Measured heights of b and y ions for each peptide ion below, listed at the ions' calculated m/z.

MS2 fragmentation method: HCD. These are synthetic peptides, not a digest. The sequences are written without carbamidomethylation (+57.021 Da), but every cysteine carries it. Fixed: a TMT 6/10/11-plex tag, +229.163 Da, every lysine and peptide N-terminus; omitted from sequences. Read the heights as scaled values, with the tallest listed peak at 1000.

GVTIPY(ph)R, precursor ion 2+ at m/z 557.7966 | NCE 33
{175.119, 880} = y1
{287.192, 240} = b1
{386.260, 350} = b2
{418.149, 40} = y2
{487.308, 630} = b3
{515.201, 470} = y3
{600.392, 1000} = b4
{628.285, 130} = y4
{697.445, 20} = b5
{729.333, 200} = y5
{828.402, 70} = y6
{940.474, 130} = b6

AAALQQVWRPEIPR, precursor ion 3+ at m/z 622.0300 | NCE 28
{175.119, 190} = y1
{272.172, 110} = y2
{301.207, 70} = b1
{306.179, 70} = y5++
{385.256, 500} = y3
{443.282, 130} = b3
{556.366, 200} = b4
{611.351, 360} = y5
{627.369, 270} = b9++
{684.424, 170} = b5
{740.417, 1000} = b11++
{782.441, 190} = y13++
{796.959, 570} = b12++
{845.486, 100} = b13++
{911.551, 110} = b7

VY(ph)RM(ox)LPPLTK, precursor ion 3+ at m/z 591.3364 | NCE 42
{329.239, 240} = b1
{344.234, 310} = y4++
{364.688, 970} = b3++
{376.276, 660} = y1
{392.760, 740} = y5++
{438.206, 120} = b4++
{477.323, 1000} = y2
{494.748, 40} = b5++
{543.274, 40} = b6++
{572.268, 150} = b2
{590.407, 410} = y3
{687.460, 960} = y4
{784.513, 820} = y5
{897.597, 50} = y6

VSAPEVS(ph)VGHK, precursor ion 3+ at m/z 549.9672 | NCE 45
{257.171, 360} = y2++
{285.682, 140} = y3++
{329.239, 320} = b1
{376.276, 950} = y1
{416.271, 430} = b2
{487.308, 1000} = b3
{513.335, 250} = y2
{570.356, 390} = y3
{584.361, 40} = b4
{669.424, 30} = y4
{713.403, 420} = b5
{812.472, 20} = b6

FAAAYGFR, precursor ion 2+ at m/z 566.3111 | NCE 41
{175.119, 860} = y1
{322.187, 70} = y2
{377.239, 370} = b1
{379.209, 100} = y3
{448.276, 470} = b2
{519.313, 850} = b3
{542.272, 110} = y4
{590.350, 1000} = b4
{613.309, 110} = y5
{684.346, 160} = y6
{753.413, 200} = b5
{755.383, 300} = y7
{810.435, 290} = b6

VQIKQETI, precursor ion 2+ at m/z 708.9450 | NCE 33
{233.150, 20} = y2
{329.239, 570} = b1
{457.297, 280} = b2
{464.323, 260} = b4++
{528.352, 260} = b5++
{570.381, 160} = b3
{592.874, 1000} = b6++
{643.398, 580} = b7++
{847.509, 160} = y5
{927.639, 20} = b4
{960.593, 80} = y6
{1088.651, 220} = y7

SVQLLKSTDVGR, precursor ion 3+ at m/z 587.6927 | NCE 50
{175.119, 580} = y1
{232.140, 140} = y2
{317.202, 410} = b1
{331.209, 1000} = y3
{416.271, 340} = b2
{446.236, 30} = y4
{544.329, 620} = b3
{564.381, 30} = b6++
{634.315, 80} = y6
{657.413, 250} = b4
{658.421, 60} = b8++
{715.935, 40} = b9++
{770.497, 120} = b5
{1104.657, 20} = y8
{1217.741, 20} = y9

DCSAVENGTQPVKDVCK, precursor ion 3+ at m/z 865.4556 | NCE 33
{345.197, 170} = b1
{376.276, 120} = y1
{505.228, 70} = b2
{536.306, 130} = y2
{554.333, 140} = y5++
{592.260, 70} = b3
{635.375, 320} = y3
{652.394, 1000} = y7++
{663.297, 200} = b4
{716.423, 150} = y8++
{750.402, 200} = y4
{762.365, 280} = b5
{766.947, 50} = y9++
{795.458, 260} = y10++
{852.479, 240} = y11++
{891.408, 280} = b6
{917.001, 200} = y12++
{922.982, 170} = b13++
{966.535, 80} = y13++
{980.496, 370} = b14++
{1002.053, 50} = y14++
{1005.451, 110} = b7
{1030.030, 90} = b15++
{1045.569, 60} = y15++
{1062.472, 40} = b8
{1107.660, 80} = y5
{1110.046, 70} = b16++
{1125.585, 60} = y16++
{1163.520, 80} = b9
{1291.579, 140} = b10
{1303.781, 190} = y7

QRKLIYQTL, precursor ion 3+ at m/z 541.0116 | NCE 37
{132.102, 694} = y1
{233.150, 877} = y2
{257.669, 61} = b2++
{358.229, 82} = b1
{361.208, 41} = y3
{436.298, 102} = b3++
{492.840, 327} = b4++
{514.330, 41} = b2
{549.382, 775} = b5++
{554.352, 20} = y7++
{630.913, 877} = b6++
{694.943, 1000} = b7++
{745.466, 163} = b8++
{1260.819, 20} = b6

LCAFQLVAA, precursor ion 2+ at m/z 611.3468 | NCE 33
{161.092, 120} = y2
{260.160, 30} = y3
{343.254, 20} = b1
{503.285, 50} = b2
{574.322, 510} = b3
{721.390, 350} = b4
{849.449, 1000} = b5
{962.533, 550} = b6
{1061.602, 50} = b7

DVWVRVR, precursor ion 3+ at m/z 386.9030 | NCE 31
{175.119, 460} = y1
{215.648, 20} = y3++
{265.182, 40} = y4++
{274.187, 190} = y2
{345.197, 780} = b1
{358.222, 100} = y5++
{407.756, 1000} = y6++
{430.288, 50} = y3
{443.261, 310} = b5++
{444.266, 800} = b2
{529.357, 60} = y4
{630.345, 380} = b3
{715.436, 50} = y5
{729.413, 50} = b4
{814.505, 10} = y6

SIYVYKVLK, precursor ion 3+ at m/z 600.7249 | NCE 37
{317.202, 640} = b1
{376.276, 930} = y1
{430.286, 550} = b2
{473.347, 350} = y4++
{489.360, 700} = y2
{554.878, 470} = y5++
{588.428, 650} = y3
{593.350, 670} = b3
{604.413, 450} = y6++
{606.873, 930} = b6++
{656.407, 620} = b7++
{685.944, 1000} = y7++
{692.418, 480} = b4
{712.950, 550} = b8++
{742.486, 630} = y8++
{855.481, 230} = b5
{945.686, 160} = y4
{1108.749, 140} = y5

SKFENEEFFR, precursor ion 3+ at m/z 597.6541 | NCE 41
{175.119, 800} = y1
{317.202, 120} = b1
{322.187, 130} = y2
{337.734, 120} = b2++
{411.268, 150} = b3++
{469.256, 370} = y3
{475.789, 330} = b4++
{532.811, 490} = b5++
{597.332, 850} = b6++
{598.298, 330} = y4
{661.853, 1000} = b7++
{727.341, 80} = y5
{735.387, 140} = b8++
{737.880, 80} = y9++
{808.922, 110} = b9++
{841.384, 200} = y6
{950.571, 10} = b4
{970.427, 90} = y7
{1064.614, 10} = b5
{1117.495, 130} = y8
{1193.657, 10} = b6
{1322.699, 10} = b7

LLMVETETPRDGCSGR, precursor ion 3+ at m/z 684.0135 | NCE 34
{175.119, 400} = y1
{319.172, 40} = y3
{343.254, 630} = b1
{452.706, 170} = y8++
{456.338, 460} = b2
{503.230, 1000} = y9++
{536.225, 730} = y5
{587.379, 560} = b3
{618.275, 820} = y11++
{651.252, 130} = y6
{682.797, 70} = y12++
{686.447, 510} = b4
{732.331, 160} = y13++
{757.908, 500} = b11++
{797.851, 280} = y14++
{815.490, 520} = b5
{854.393, 550} = y15++
{866.434, 100} = b13++
{916.538, 160} = b6
{938.461, 160} = b15++
{1045.580, 230} = b7